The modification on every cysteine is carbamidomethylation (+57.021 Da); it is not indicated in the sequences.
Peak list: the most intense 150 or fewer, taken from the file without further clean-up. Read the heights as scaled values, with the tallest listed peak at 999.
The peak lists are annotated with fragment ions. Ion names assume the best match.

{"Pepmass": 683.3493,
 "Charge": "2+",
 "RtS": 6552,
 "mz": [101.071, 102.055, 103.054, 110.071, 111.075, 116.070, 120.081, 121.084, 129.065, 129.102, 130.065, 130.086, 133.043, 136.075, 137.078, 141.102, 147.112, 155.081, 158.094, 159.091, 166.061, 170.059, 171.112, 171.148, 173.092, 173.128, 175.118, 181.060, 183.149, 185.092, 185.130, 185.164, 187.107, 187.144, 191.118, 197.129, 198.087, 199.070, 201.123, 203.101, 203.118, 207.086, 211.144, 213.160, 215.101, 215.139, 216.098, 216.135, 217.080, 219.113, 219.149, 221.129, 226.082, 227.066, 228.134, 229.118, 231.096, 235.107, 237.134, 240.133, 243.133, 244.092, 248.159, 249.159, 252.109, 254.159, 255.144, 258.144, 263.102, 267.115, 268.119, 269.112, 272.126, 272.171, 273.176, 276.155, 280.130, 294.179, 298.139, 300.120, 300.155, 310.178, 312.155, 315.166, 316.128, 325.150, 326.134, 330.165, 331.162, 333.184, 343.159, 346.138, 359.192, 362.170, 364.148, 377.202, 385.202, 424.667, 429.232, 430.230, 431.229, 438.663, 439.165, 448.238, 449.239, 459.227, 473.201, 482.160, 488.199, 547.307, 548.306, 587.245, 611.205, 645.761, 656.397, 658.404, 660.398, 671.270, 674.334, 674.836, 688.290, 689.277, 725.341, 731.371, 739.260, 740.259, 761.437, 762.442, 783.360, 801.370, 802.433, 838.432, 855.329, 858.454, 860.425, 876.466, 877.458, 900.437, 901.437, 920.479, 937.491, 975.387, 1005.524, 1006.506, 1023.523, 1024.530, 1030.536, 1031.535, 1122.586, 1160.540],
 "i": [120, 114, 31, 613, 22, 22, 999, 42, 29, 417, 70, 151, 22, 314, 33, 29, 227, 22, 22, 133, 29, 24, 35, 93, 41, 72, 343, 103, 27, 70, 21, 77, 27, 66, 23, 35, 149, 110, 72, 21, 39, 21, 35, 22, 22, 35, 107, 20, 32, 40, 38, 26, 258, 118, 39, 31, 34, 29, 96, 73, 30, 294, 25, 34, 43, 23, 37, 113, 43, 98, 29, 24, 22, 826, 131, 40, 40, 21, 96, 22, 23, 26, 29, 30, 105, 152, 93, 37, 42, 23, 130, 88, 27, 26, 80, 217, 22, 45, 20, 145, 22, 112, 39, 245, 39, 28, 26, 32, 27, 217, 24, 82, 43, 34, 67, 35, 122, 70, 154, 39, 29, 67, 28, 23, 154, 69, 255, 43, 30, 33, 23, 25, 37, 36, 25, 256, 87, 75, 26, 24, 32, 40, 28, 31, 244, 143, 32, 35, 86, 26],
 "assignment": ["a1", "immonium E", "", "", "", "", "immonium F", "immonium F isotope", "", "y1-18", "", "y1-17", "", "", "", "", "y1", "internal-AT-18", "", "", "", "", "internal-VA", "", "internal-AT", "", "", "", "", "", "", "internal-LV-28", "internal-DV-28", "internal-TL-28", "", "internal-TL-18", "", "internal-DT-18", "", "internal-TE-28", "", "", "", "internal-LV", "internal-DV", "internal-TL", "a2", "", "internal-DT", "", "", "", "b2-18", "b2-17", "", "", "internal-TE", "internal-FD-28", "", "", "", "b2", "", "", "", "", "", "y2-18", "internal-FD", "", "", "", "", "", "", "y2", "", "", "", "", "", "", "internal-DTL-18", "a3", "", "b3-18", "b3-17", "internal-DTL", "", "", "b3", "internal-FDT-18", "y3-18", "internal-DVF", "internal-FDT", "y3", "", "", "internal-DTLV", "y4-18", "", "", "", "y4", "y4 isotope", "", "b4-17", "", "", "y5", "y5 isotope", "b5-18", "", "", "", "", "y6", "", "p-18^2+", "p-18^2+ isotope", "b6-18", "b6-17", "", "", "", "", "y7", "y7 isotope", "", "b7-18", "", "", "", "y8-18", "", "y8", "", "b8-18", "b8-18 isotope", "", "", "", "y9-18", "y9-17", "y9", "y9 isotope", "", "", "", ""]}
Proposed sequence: QDVFDTLVATEK [very strong, 99%]
Theoretical neutral mass: 1364.6824 Da
Mass error: +1.2 ppm
Cleavages seen: 10 of 11
Residues whose order the peaks leave open: Q1-D2

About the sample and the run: Sample from Mytilus edulis. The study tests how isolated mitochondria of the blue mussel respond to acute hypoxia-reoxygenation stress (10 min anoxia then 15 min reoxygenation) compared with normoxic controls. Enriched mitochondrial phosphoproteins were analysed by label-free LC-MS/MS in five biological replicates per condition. Recorded for this sample: material: digestive gland mitochondria; extract: phosphoprotein enrichment; treatment: hypoxia-reoxygenation (10 min anoxia, 15 min reoxygenation). Digest: trypsin. Run on Q Exactive.